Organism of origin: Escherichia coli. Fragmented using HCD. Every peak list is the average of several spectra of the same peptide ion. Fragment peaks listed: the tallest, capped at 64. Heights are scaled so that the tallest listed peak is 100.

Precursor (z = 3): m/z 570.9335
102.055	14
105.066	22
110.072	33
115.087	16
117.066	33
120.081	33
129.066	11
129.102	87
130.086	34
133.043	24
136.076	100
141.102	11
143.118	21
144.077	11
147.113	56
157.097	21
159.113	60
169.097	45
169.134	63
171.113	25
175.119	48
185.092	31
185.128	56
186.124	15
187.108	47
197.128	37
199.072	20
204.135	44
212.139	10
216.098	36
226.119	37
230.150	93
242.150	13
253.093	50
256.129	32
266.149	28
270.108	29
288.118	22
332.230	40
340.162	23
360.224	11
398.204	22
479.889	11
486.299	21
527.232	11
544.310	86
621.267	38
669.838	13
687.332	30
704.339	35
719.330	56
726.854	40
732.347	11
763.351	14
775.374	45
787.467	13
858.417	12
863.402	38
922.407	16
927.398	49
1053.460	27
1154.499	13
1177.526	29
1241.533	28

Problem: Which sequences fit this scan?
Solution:
- VSSPVSTMM[Oxidation]AC[Carbamidomethyl]PDGKK | 95%

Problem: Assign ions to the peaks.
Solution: {"129.102": "y1-H2O", "544.310": "y5", "159.113": "a2", "147.113": "y1", "719.330": "y13++", "187.108": "b2", "169.097": "b2-H2O", "775.374": "y7", "332.230": "y3", "621.267": "y11++", "704.339": "y6", "130.086": "y1-NH3", "256.129": "b3-H2O", "687.332": "y13-CH4SO++", "270.108": "int PDG", "1177.526": "y11-CH4SO", "1241.533": "y11", "1053.460": "y9", "133.043": "C(cam) immonium", "398.204": "int PDGK", "922.407": "y8", "1154.499": "y10", "858.417": "y8-CH4SO", "527.232": "y9++", "479.889": "y13+++"}